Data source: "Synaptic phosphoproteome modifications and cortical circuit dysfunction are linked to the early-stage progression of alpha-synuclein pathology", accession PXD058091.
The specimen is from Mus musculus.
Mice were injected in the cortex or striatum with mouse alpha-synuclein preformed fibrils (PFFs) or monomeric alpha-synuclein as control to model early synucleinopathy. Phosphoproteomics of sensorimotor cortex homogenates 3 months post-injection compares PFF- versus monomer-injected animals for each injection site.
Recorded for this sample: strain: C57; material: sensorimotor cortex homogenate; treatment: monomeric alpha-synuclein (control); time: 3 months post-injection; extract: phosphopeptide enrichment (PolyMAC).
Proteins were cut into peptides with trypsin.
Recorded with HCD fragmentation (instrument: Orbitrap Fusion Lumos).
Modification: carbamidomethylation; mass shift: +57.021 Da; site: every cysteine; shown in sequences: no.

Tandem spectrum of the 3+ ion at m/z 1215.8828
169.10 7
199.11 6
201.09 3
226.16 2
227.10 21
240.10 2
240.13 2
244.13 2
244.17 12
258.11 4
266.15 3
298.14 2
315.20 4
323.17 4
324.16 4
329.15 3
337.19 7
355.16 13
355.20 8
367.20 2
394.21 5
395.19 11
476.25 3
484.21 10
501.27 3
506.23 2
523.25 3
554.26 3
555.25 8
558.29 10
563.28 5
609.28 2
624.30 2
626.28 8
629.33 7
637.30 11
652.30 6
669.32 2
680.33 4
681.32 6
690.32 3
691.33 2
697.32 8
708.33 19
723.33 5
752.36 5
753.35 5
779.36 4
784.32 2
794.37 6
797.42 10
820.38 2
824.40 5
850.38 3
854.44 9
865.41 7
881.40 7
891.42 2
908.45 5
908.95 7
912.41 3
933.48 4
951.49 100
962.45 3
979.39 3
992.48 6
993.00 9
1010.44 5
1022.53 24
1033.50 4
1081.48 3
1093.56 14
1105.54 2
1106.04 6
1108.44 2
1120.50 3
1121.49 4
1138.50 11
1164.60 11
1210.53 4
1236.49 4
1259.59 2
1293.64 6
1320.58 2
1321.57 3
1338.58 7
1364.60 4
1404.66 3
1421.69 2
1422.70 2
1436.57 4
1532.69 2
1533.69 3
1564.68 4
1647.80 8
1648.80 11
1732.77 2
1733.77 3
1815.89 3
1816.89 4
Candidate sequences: {"AEPEKS(ph)EGAAEEQPEPAPAPEQEAAAPGPAAGGEAPK": 0.99}
Formula: C151H234N41O62P; Mass error: +3.0 ppm; Matched intensity: 72%; Backbone bonds with an ion: 19 of 36; Protein's organism: Mus musculus; Order not fixed by the main ion series: A1-E2, E4-Q13, P14-E15, P16-A17, P18-A19, P20-E21, P29-A30, G33-E34, P36-K37
Interpreted peaks:
ion	m/z
y2	244.17
y3	315.20
y5	501.27
y6	558.29
y7	629.33
y9	797.42
y10	854.44
y11	951.49
y11++	476.25
y12	1022.53
y13	1093.56
y14	1164.60
y15	1293.64
y16	1421.69
y18	1647.80
y18++	824.40
y20	1815.89
y20++	908.45
y22++	992.48
y24++	1105.54
b2	201.09
b3	298.14
y2-H2O	226.16
y11-H2O	933.48
b6-H3PO4	624.30
b9-H3PO4	881.40
b11-H3PO4	1081.48
b12-H3PO4	1210.53
b13-H3PO4	1338.58
b15-H3PO4	1564.68
b17-H3PO4	1732.77
int(PA)	169.10
int(EP-CO)	199.11
int(EP)	227.10
int(EQ-H2O)	240.10
int(APA)	240.13
int(EQ)	258.11
int(PAP)	266.15
int(APGP)	323.17
int(PEP)	324.16
int(QEA)	329.15
int(PAPA)	337.19
int(EQP)	355.16
int(PEK)	355.20
int(PGPAA)	394.21
int(PEPA)	395.19
int(EEQP)	484.21
int(PAPEQ)	523.25
int(PEQEA)	555.25
int(PEPAPA)	563.28
int(PEQEAA)	626.28
int(PAPEQE)	652.30
y20++ iso1	908.95
y24++ iso1	1106.04
y16 iso1	1422.70
y18 iso1	1648.80
b17-H3PO4 iso1	1733.77
y20 iso1	1816.89